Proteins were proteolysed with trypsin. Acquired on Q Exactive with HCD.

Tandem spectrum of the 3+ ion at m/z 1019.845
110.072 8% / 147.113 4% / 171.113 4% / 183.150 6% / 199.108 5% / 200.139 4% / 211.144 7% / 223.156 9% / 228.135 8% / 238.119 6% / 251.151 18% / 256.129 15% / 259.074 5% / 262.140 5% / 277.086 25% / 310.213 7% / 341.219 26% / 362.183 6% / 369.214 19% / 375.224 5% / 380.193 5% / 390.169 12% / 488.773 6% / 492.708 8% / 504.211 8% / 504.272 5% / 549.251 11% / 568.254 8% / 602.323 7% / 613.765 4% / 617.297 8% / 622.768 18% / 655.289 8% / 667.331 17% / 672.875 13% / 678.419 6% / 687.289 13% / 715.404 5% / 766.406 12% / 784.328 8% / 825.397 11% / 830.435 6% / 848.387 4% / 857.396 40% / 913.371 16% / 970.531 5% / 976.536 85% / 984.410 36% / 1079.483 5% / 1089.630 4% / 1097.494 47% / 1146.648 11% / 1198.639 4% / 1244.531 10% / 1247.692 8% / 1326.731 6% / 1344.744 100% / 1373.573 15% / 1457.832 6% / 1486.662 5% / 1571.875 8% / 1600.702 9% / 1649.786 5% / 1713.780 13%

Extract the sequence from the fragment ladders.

With m/z 1019.845 and charge 3+, the precursor has a neutral mass of 3056.513 Da.

The y ladder begins at 19.018 (water plus a proton) and is read from the C-terminus:
y1 147.113: +128.095 = K
y2 262.140: +115.027 = D
y3 375.224: +113.084 = L/I
y4 504.272: +129.048 = E
y5 667.331: +163.059 = Y
y6 766.406: +99.075 = V
y8 976.536: +210.130 = a mass that would fit L/I + P
y9 1089.630: +113.094 = L/I
y10 1146.648: +57.018 = G
y11 1247.692: +101.044 = T
y12 1344.744: +97.052 = P
y13 1457.832: +113.088 = L/I
y14 1571.875: +114.043 = N
Last y -> MH+ (whole peptide): 1485.65 = a stretch that the mass alone does not identify

The b series goes from the N-terminus, and its starting value is a proton (1.007):
b2 251.151: +250.144 = a mass that would fit H + L/I
b3 380.193: +129.042 = E
b5 568.254: +188.061 = a mass that would fit G + M, or S + T
b6 655.289: +87.035 = S
b7 784.328: +129.039 = E
b8 913.371: +129.043 = E
b9 984.410: +71.039 = A
b10 1097.494: +113.084 = L/I
b11 1244.531: +147.037 = M(+15.99)
b12 1373.573: +129.042 = E
b13 1486.662: +113.089 = L/I
b14 1600.702: +114.040 = N
b15 1713.780: +113.078 = L/I

Partial sequence: (250.144 Da)E(188.061 Da)SEEALM(ox)ELNLPTGL(210.130 Da)VYELDK. Each L may be isoleucine.

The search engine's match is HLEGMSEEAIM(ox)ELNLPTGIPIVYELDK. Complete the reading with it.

250.144: HL, 250.143 by calculation
188.061: GM, 188.062 by calculation
210.130: PI, 210.137 by calculation
Total: 3056.509 Da calculated, 3056.513 Da from the precursor.

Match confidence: confident, 99%
Assignments:
y_12: 1344.74
y_8: 976.54
b_10: 1097.49
b_15^2+: 857.40
b_9: 984.41
internal LNL: 341.22
internal M(ox)E: 277.09
internal LPTG: 369.21
b_2: 251.15
b_11^2+: 622.77
y_5: 667.33
b_8: 913.37
internal PTG: 256.13
b_12: 1373.57
b_15: 1713.78
y_12^2+: 672.88
b_12^2+: 687.29
internal IM(ox)E: 390.17
y_6: 766.41
b_10^2+: 549.25
y_10: 1146.65
b_11: 1244.53
b_14: 1600.70
a_2: 223.16
y_14: 1571.88
imm H: 110.07
b_5: 568.25
internal LN: 228.14
y_11: 1247.69
b_6: 655.29
b_7: 784.33
internal M(ox)ELN: 504.21
b_9^2+: 492.71
internal PIV: 310.21
internal PIVYE: 602.32
internal LP: 211.14
internal PTG-18: 238.12
y_13: 1457.83
b_3-18: 362.18
internal LP-28: 183.15
y_8^2+: 488.77
y_12-18: 1326.73
b_13: 1486.66
y_2: 262.14
b_10-18: 1079.48
internal PT: 199.11
y_4: 504.27
y_3: 375.22
internal M(ox)E-18: 259.07
b_15-64: 1649.79
internal PIVYEL: 715.40
b_3: 380.19
internal LN-28: 200.14
b_15-18^2+: 848.39
internal GI: 171.11
y_9: 1089.63
y_1: 147.11
b_11-18^2+: 613.77